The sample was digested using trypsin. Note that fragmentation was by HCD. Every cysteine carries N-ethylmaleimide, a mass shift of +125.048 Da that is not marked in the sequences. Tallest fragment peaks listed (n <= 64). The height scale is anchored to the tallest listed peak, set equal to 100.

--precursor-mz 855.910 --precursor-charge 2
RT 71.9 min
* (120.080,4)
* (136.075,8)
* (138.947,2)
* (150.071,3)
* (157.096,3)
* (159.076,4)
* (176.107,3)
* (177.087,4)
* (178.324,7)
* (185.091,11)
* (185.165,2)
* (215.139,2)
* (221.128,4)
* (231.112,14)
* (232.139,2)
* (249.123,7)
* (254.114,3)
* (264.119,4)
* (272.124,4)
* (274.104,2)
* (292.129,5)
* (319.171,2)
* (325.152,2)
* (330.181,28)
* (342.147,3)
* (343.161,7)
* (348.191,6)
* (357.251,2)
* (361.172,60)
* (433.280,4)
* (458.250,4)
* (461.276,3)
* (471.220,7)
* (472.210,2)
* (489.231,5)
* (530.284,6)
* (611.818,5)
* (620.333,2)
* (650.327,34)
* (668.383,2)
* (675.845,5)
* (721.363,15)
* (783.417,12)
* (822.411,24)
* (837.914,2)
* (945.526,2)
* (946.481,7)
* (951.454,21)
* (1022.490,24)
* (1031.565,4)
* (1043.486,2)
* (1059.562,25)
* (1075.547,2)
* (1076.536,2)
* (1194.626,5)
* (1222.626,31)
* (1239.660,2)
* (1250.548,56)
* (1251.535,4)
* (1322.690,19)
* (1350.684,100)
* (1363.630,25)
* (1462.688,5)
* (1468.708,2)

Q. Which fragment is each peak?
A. y2 = 232.139, y3 = 319.171, y6 = 650.327, y7 = 721.363, y8 = 822.411, y9 = 951.454, y10 = 1022.490, y11 = 1250.548, y12 = 1363.630, y13 = 1462.688, b2 = 249.123, b3 = 348.191, b4 = 461.276, b2-H2O = 231.112, b3-H2O = 330.181, b9-H2O = 1043.486, a2 = 221.128, a4 = 433.280, internal PS-CO = 157.096, internal PS = 185.091, internal FSG = 292.129, internal IC = 342.147, immonium F = 120.080

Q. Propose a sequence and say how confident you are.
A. FTVICAETAPSFSGR
How sure: 99%
Probable co-eluting peptide: GPFRPIDYLYQPSSA, charge 2, m/z 855.93; its peaks: y2 = 177.087, y3 = 264.119, y4 = 361.172, b4 = 458.250, y5 = 489.231, b6 = 668.383, b7 = 783.417, b8 = 946.481, b9 = 1059.562, b10 = 1222.626, b11 = 1350.684